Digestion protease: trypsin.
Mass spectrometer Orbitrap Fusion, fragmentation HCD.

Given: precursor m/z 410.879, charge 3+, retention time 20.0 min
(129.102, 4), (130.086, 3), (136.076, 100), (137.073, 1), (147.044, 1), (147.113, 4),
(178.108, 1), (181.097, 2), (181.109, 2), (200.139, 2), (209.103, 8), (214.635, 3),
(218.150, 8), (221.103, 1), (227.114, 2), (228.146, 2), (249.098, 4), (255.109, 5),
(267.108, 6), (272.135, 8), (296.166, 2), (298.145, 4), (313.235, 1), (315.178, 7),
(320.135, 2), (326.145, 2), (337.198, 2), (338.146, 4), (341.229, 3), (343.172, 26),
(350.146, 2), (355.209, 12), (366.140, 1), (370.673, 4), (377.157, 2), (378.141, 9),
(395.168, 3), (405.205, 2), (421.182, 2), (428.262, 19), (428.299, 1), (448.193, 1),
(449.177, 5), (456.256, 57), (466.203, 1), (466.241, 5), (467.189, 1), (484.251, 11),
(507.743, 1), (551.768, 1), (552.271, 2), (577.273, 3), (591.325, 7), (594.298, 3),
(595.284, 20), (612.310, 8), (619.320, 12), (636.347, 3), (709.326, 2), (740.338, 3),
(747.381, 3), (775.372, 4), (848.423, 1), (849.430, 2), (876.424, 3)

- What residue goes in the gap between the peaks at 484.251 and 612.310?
  The residue matching the gap of 128.059 is glutamine (Q), residue mass 128.059.

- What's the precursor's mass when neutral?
  1229.615 Da. Working: subtract the proton mass 1.00728 from the m/z, then multiply by 3.

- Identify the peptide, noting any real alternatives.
  DRALYQEHAK, confident

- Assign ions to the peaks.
  129.102 [y1-H2O]; 130.086 [y1-NH3]; 136.076 [immonium Y]; 147.113 [y1]; 178.108 [y3++]; 181.109 [internal-HA-CO]; 200.139 [y2-H2O]; 209.103 [internal-HA]; 218.150 [y2]; 228.146 [internal-RA]; 249.098 [internal-EH-H2O]; 255.109 [b2-NH3]; 267.108 [internal-EH]; 272.135 [b2]; 298.145 [y5-NH3++]; 315.178 [a3]; 320.135 [internal-EHA-H2O]; 326.145 [b3-NH3]; 337.198 [y3-H2O]; 338.146 [internal-EHA]; 341.229 [internal-RAL]; 343.172 [b3]; 355.209 [y3]; 377.157 [internal-QEH-H2O]; 395.168 [internal-QEH]; 405.205 [parent-NH3+++]; 428.262 [a4]; 456.256 [b4]; 466.203 [internal-QEHA]; 466.241 [y4-H2O]; 484.251 [y4]; 591.325 [a5]; 594.298 [y5-H2O]; 595.284 [y5-NH3]; 612.310 [y5]; 619.320 [b5]; 747.381 [b6]; 775.372 [y6]; 848.423 [a7]; 876.424 [b7]

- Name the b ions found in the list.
  b2, b3, b4, b5, b6 and b7.

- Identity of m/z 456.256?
  m/z 456.256 represents b4, namely the first 4 residues (DRAL), charge 1+.

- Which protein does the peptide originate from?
  PAX3- and PAX7-binding protein 1 (PAXBP1, Q9Y5B6), residues 517 to 526.

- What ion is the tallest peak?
  That's immonium Y at m/z 136.076, in other words the immonium ion of tyrosine.